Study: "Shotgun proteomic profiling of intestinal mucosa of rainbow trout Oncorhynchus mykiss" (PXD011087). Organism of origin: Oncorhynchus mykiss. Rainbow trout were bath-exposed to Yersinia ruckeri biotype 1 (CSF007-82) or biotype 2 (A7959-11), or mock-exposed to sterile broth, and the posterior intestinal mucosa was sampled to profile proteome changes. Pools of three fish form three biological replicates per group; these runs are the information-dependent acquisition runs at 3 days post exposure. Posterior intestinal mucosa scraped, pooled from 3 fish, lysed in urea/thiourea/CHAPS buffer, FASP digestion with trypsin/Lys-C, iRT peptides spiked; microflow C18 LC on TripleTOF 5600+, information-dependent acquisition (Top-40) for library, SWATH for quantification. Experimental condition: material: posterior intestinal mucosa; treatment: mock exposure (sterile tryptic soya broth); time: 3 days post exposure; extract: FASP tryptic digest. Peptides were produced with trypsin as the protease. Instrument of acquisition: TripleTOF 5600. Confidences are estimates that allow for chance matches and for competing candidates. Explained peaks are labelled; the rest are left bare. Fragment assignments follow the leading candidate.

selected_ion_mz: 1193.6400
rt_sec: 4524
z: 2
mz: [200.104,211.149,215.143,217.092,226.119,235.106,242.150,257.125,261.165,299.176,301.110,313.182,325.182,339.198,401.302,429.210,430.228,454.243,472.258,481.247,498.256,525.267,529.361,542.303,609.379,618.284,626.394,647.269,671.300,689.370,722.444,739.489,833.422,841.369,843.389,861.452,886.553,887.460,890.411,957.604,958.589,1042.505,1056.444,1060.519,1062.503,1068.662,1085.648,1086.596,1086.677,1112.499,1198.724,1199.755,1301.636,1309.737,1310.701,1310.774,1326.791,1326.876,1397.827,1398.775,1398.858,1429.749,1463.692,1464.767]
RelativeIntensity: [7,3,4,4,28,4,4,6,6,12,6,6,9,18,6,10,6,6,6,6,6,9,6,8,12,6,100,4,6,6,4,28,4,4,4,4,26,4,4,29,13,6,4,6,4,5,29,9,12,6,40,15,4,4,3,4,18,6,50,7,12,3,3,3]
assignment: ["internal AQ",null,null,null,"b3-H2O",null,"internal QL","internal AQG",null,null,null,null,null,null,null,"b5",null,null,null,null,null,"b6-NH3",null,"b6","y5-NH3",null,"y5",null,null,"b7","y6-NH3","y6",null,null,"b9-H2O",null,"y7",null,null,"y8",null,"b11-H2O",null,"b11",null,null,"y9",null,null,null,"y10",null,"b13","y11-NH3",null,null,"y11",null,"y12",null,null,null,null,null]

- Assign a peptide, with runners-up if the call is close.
  ATAQGLFDGQAQLQAFLPQIIR (confidence 90%)

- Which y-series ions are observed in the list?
  y5, y6, y7, y8, y9, y10, y11 and y12.